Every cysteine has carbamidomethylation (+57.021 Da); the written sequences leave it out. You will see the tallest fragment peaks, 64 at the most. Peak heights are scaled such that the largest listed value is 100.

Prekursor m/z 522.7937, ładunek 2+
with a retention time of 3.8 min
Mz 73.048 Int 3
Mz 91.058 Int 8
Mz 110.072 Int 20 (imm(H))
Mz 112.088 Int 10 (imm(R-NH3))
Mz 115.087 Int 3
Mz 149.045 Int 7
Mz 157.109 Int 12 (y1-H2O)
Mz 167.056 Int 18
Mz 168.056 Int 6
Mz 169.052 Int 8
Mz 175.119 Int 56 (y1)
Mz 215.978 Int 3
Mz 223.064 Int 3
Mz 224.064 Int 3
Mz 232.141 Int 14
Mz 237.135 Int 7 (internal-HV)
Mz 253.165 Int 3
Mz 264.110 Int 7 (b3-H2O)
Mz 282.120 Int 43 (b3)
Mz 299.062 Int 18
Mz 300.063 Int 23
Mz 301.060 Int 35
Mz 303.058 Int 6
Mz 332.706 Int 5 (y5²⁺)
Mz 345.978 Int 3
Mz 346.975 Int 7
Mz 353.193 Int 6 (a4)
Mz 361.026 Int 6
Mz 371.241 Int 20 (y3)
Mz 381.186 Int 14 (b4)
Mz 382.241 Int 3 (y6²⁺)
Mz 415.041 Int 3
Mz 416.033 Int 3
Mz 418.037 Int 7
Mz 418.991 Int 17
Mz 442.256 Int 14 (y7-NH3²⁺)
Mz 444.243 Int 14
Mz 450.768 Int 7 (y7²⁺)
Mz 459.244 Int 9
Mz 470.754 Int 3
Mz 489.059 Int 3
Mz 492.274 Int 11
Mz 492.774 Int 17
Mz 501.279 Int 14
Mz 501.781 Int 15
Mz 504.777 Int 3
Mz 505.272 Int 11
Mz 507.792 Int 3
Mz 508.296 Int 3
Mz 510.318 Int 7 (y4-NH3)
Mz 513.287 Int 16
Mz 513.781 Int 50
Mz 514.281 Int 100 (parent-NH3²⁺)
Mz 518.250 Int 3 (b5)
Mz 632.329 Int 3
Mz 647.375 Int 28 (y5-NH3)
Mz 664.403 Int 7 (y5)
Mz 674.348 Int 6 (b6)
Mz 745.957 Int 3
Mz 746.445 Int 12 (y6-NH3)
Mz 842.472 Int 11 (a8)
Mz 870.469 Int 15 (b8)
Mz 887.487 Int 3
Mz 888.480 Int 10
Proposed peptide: SGHVHRPVR (secure, 99%)
Calculated mass: 1043.5737 Da
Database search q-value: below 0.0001
Protein: Magnesium chelatase (FRAAL6214, Q0RCI7)
Residues: 7-15
Precursor neutral mass: 1043.573 Da
Residues whose order the peaks leave open: S1-G2, P7-V8

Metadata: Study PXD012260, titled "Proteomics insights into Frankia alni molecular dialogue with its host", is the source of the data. The origin of the sample is Frankia alni ACN14a. Recorded for this sample: strain: ACN14a. The peptides result from digestion with trypsin. The instrument used was Q Exactive.